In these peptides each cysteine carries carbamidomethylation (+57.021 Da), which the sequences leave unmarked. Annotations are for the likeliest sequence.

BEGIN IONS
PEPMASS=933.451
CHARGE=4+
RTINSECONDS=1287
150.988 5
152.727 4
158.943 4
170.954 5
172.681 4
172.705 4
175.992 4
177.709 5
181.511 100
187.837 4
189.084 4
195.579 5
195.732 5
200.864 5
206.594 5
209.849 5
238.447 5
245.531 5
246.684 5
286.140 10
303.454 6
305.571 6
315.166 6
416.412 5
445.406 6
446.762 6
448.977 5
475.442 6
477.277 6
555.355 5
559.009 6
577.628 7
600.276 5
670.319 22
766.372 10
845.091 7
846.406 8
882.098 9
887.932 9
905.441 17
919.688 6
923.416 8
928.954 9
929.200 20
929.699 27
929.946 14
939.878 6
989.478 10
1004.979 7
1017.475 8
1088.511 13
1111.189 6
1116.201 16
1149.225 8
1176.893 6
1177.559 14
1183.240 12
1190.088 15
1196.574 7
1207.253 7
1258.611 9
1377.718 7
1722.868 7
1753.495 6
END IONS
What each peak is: 286.140 [b3], 315.166 [y3-NH3], 600.276 [y12-NH3 2+], 670.319 [y18 3+], 766.372 [y7], 905.441 [b24 3+], 928.954 [prec-H2O 4+], 929.200 [prec-NH3 4+], 1004.979 [y18 2+], 1017.475 [y10], 1088.511 [y11], 1116.201 [y30 3+], 1149.225 [y31 3+], 1722.868 [b16]
Possible sequences: {"[+42.0106]-AATVDVERPVDIGELDLRPCEHQAGGHFASEQGK": "toss-up, 60%"}
Measured neutral mass: 3729.775 Da

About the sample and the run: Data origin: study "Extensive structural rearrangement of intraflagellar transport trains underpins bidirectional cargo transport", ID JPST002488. Organism of origin: Chlamydomonas reinhardtii. The study determines the structure of retrograde intraflagellar transport trains in Chlamydomonas cilia using cryo-electron tomography and in situ cross-linking mass spectrometry. Cilia from a temperature-sensitive dynein-2 mutant, shifted to the restrictive temperature to enrich retrograde trains, were cross-linked with DSSO during deciliation. Size-exclusion fractions of the digest were analysed by LC-MS in two independent preparations. Conditions of this sample: strain: CC-4422 (dhc1b-3, mt+); genotype: dhc1b-3 temperature-sensitive dynein-2 heavy chain mutant; material: cilia; treatment: 34 °C for 10 hours, in situ DSSO cross-linking; medium: Tris-acetate-phosphate (TAP); extract: DSSO cross-linked peptides, size exclusion chromatography fraction; fraction: SEC A4. Enzymatic digestion was performed using trypsin. The instrument used was Orbitrap Eclipse.